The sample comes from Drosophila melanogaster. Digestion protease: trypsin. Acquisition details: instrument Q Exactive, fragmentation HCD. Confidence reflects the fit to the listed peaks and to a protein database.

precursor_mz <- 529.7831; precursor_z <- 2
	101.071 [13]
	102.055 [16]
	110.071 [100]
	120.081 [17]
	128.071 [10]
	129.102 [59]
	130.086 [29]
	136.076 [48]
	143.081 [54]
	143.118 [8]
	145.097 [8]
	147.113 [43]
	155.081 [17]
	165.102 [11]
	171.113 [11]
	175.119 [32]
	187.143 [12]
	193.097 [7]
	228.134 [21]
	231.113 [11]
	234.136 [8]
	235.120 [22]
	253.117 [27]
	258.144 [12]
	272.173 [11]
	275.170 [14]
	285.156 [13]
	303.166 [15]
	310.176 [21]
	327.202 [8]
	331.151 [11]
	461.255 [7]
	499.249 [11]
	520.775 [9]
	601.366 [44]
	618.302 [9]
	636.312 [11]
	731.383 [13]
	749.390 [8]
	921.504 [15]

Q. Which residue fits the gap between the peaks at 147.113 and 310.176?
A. The spacing comes out at 163.063. That corresponds to tyrosine (Y), residue mass 163.063.

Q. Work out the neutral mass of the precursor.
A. In daltons, 1057.552, from (m/z − 1.00728) × 2.

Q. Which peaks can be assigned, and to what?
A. 110.071 imm H | 129.102 y1-H2O | 130.086 y1-NH3 | 136.076 imm Y | 147.113 y1 | 235.120 b2 | 310.176 y2 | 331.151 b3-H2O | 461.255 y8²⁺ | 499.249 internal PNSSI | 520.775 parent-H2O²⁺ | 618.302 b6-H2O | 636.312 b6 | 731.383 b7-H2O | 749.390 b7 | 921.504 y8

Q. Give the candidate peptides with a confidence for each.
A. HPNSSILYK
P(correct): 0.99
Alternative assignments: none close

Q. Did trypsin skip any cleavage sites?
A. There are none.